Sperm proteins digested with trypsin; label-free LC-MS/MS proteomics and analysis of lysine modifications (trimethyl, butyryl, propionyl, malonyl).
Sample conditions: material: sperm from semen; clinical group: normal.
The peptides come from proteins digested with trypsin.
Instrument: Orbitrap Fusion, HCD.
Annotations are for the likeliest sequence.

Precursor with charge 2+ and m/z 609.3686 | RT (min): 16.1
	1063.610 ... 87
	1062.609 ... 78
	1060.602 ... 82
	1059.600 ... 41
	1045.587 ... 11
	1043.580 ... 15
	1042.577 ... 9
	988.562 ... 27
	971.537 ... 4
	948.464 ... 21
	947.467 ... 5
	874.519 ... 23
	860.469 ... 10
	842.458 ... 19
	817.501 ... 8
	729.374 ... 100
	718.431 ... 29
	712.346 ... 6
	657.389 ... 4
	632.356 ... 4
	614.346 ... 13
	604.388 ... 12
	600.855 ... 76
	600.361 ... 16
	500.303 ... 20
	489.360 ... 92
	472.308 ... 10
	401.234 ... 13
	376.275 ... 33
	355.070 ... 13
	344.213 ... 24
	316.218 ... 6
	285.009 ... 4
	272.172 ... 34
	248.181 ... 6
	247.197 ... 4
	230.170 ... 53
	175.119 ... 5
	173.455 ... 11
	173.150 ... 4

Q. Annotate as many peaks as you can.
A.
376.275: y1
489.360: y2
604.388: y3
718.431: y4
817.501: y5
874.519: y6
344.213: b1
401.234: b2
500.303: b3
614.346: b4
729.374: b5
842.458: b6
712.346: b5-NH3
316.218: a1
472.308: a3
600.361: p-H2O²⁺
600.855: p-NH3²⁺
230.170: cleaved tag

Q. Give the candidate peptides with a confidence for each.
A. (tmt)-NGVNDIK(tmt)
Estimated confidence: 99%

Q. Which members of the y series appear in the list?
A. y1, y2, y3, y4, y5 and y6.